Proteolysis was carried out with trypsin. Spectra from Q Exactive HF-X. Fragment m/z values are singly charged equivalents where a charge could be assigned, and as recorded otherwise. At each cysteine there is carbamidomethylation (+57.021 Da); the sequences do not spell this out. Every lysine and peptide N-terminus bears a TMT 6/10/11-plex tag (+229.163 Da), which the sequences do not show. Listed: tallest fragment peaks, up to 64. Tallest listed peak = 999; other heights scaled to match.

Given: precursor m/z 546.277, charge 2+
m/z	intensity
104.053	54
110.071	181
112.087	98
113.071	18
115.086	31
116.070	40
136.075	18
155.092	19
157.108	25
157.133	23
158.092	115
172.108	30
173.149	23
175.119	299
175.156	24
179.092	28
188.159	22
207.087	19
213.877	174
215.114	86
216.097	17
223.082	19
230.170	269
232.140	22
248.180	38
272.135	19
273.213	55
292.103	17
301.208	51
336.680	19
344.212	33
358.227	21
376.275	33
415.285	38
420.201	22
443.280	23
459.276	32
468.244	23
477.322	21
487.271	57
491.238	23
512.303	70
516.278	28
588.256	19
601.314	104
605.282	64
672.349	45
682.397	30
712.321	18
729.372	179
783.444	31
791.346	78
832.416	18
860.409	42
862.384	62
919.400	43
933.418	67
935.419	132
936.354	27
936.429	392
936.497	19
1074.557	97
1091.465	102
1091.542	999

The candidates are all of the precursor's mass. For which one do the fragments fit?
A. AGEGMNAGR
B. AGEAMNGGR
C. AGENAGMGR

(C)
Ion types: b and y; matched: 8 for A, 8 for B and 13 for C.

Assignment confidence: almost certain
Annotated peaks: imm. M = 104.053 | imm. R-17 = 112.087 | y1-18 = 157.108 | y1-17 = 158.092 | y1 = 175.119 | y2-17 = 215.114 | tag ion = 230.170 | y2 = 232.140 | a1 = 273.213 | b1 = 301.208 | b2 = 358.227 | y4 = 420.201 | a3 = 459.276 | b3 = 487.271 | y5 = 491.238 | y6-17 = 588.256 | b4 = 601.314 | y6 = 605.282 | b5 = 672.349 | b6 = 729.372 | y8 = 791.346 | a7 = 832.416 | b7 = 860.409 | prec = 1091.542